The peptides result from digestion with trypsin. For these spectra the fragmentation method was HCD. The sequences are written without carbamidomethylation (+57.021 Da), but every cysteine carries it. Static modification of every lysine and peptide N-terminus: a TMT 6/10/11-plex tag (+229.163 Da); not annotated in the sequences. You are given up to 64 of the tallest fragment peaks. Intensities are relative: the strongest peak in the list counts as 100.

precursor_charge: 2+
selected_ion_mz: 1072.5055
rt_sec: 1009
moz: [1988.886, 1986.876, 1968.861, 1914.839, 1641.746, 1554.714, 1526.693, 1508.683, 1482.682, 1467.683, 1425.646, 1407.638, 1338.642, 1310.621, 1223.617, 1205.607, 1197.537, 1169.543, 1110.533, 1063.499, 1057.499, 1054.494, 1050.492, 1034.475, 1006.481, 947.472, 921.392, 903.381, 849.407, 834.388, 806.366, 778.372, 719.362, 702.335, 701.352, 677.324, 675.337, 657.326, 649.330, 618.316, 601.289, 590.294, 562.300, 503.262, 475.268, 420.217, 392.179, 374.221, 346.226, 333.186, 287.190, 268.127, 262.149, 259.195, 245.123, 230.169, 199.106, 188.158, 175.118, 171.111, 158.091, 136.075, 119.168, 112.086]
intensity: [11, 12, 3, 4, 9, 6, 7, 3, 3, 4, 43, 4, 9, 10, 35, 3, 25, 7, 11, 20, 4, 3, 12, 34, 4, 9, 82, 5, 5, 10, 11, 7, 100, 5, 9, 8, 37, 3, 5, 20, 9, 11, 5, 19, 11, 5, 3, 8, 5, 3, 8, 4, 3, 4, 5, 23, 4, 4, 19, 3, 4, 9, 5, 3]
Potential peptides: {"GSESSEDLYLDTPTSASR": "99%"}
Modified residues: only the fixed ones | Formula: C86[13C]4H143N22[15N]O37 | Theoretical neutral mass: 2143.0120 Da | Explained intensity: 86% | Cleavages seen: 16 of 17 | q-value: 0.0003 | Measured neutral mass: 2142.996 Da | Residues whose order the peaks leave open: P13-T14
Annotation:
175.118: y1
262.149: y2
333.186: y3
420.217: y4
618.316: y6
719.362: y7
834.388: y8
947.472: y9
1110.533: y10
1223.617: y11
1338.642: y12
1467.683: y13
1554.714: y14
1641.746: y15
287.190: b1
374.221: b2
503.262: b3
590.294: b4
677.324: b5
806.366: b6
921.392: b7
1034.475: b8
1197.537: b9
1310.621: b10
1425.646: b11
1526.693: b12
158.091: y1-NH3
245.123: y2-NH3
601.289: y6-NH3
701.352: y7-H2O
702.335: y7-NH3
1205.607: y11-H2O
903.381: b7-H2O
1407.638: b11-H2O
1508.683: b12-H2O
259.195: a1
346.226: a2
475.268: a3
562.300: a4
649.330: a5
778.372: a6
1006.481: a8
1169.543: a9
1063.499: precursor-H2O++
171.111: TP-CO internal
199.106: TP internal
392.179: DLY internal
112.086: immonium R-NH3
136.075: immonium Y
230.169: cleaved tag